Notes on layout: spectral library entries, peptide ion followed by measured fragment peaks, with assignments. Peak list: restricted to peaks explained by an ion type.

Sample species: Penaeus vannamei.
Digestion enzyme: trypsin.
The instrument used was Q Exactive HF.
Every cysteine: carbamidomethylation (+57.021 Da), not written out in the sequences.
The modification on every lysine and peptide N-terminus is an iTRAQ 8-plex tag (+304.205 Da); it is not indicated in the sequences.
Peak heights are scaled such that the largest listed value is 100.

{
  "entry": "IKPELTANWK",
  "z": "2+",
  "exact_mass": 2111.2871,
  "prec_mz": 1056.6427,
  "ms2": {"1262.698": [59, "y8"], "923.529": [14, "y5"], "850.584": [87, "b2"], "847.999": [19, "y9++"], "751.436": [14, "y3"], "738.456": [15, "b8++"], "637.396": [22, "y2"], "451.312": [100, "y1"], "418.291": [77, "b1"]}
}
How sure: almost certain, 99%

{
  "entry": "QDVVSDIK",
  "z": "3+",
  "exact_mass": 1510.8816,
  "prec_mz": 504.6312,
  "ms2": {"647.359": [36, "b3"], "564.400": [19, "y2"], "548.291": [59, "b2"], "451.313": [100, "y1"], "433.263": [21, "b1"], "305.208": [27, "intact tag"]}
}
How sure: almost certain, 98%

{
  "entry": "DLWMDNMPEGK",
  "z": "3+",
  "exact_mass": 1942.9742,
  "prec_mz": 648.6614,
  "ms2": {"1079.508": [40, "b6"], "850.451": [25, "b4"], "734.428": [69, "y4"], "719.397": [31, "b3"], "533.317": [41, "b2"], "508.336": [39, "y2"], "451.314": [100, "y1"], "420.232": [52, "b1"], "367.717": [39, "y4++"], "305.208": [48, "intact tag"], "159.091": [89, "imm(W)"], "104.053": [44, "imm(M)"]}
}
How sure: almost certain, 99%

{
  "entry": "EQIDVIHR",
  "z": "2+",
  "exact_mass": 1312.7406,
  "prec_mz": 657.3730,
  "ms2": {"889.501": [16, "b5"], "880.502": [17, "y7"], "790.419": [27, "b4"], "639.362": [17, "y5"], "524.328": [39, "y4"], "434.248": [36, "b1"], "312.176": [16, "y2"], "175.119": [82, "y1"], "110.071": [100, "imm(H)"]}
}
How sure: almost certain, 99%